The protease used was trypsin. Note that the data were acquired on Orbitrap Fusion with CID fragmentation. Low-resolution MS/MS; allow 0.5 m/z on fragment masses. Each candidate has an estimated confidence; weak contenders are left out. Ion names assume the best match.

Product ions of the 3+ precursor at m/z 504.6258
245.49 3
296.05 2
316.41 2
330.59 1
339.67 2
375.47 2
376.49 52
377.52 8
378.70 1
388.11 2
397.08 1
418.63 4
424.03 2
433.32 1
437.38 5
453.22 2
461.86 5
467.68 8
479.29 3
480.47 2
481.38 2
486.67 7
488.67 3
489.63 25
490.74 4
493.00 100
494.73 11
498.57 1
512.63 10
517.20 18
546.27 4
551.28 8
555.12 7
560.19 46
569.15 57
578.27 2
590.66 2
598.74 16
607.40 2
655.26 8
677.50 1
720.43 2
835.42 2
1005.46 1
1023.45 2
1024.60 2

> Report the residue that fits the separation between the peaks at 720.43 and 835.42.
Between the peaks lies a gap of 114.99, matching aspartate (D), for which the residue mass is 115.03.

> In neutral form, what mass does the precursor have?
1510.856 Da, the result of (m/z minus 1.00728) times 3.

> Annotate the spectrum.
b10++: 569.15
y1: 376.49
b10-H2O++: 560.19
y2: 489.63
y7++: 517.20
b9++: 512.63
y1 iso1: 377.52
b8++: 461.86
y2 iso1: 490.74
b7++: 418.63
y2++: 245.49
b4: 479.29
b7: 835.42
b6: 720.43
y3: 590.66
b5: 607.40

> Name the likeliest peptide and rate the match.
LHIDQIDSTLK[TMT6plex]
Estimated confidence: 99%

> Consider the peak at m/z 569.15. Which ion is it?
It is b10++ at m/z 569.15: the first 10 residues (LHIDQIDSTL), charge 2+.

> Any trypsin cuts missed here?
No, none.

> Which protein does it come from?
Vascular cell adhesion protein 1 (Vcam1, P29533), residues 199 to 209; it is shared, with other genes numbering 1.